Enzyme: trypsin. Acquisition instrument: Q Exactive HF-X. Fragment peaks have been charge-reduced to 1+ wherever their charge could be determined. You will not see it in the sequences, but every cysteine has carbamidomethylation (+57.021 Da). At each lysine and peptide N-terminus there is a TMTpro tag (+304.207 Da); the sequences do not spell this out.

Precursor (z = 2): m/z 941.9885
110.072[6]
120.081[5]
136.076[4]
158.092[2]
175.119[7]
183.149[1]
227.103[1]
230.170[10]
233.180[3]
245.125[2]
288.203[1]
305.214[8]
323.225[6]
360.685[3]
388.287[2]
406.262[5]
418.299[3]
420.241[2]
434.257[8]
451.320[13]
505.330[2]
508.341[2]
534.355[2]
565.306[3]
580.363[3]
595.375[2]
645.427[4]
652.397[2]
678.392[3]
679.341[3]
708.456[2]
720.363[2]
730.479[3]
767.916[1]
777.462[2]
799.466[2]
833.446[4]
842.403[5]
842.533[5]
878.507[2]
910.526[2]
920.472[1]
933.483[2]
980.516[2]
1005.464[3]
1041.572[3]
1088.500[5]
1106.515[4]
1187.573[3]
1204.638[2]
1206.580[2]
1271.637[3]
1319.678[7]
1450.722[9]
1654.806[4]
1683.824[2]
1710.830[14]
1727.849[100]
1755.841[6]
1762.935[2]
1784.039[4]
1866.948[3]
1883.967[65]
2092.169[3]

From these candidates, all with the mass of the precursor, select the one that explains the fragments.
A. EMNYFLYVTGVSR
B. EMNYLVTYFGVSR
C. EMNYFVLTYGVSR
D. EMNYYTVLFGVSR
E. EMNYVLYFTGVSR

(D)
How many b and y ions match? 7 for A, 7 for B, 7 for C, 11 for D and 7 for E.

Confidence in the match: confident
Peak identities:
434.257  b1+
305.214  cleaved tag
175.119  y1+
1088.500  b6-H2O+
120.081  imm(F)
842.403  b4+
406.262  a1+
136.076  imm(Y)
1106.515  b6+
679.341  b3+
1041.572  y9+
678.392  y6+
1187.573  b7-H2O+
1005.464  b5+
1204.638  y10+
878.507  y8+
245.125  y2-NH3+
777.462  y7+
933.483  precursor-NH3++
158.092  y1-NH3+